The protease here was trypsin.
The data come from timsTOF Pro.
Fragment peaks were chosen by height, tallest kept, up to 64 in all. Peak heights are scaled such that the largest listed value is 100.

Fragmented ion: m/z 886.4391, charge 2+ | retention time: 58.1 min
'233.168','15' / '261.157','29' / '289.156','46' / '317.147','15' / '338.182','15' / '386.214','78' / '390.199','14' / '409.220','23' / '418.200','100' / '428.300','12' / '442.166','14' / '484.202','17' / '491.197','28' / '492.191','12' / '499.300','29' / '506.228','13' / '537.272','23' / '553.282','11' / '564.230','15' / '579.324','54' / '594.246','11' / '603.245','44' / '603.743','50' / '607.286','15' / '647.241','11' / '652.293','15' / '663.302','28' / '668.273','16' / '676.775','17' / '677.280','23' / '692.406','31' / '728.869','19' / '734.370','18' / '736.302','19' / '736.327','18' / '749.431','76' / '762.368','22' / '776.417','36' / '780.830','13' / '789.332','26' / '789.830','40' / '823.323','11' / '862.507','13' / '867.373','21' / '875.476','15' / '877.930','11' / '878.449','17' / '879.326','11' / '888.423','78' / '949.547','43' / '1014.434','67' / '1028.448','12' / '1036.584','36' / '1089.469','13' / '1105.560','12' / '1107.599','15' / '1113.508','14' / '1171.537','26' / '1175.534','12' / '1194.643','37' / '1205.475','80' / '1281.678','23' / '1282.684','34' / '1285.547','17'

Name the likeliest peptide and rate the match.
SSAAC[Propionamide]SSASSLGLGLAYR (very high, 99%)

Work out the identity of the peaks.
- 338.182: y2
- 409.220: y3
- 579.324: y5
- 692.406: y6
- 749.431: y7
- 862.507: y8
- 949.547: y9
- 1036.584: y10
- 1107.599: y11
- 1194.643: y12
- 1281.678: y13
- 317.147: b4
- 491.197: b5
- 736.302: b8
- 823.323: b9
- 647.241: b7-H2O
- 1175.534: b13-H2O
- 877.930: prec-NH3++
- 1282.684: y13 isotope

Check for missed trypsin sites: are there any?
It has none.

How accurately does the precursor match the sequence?
The theoretical m/z is 886.4358, which gives an error of +3.7 ppm.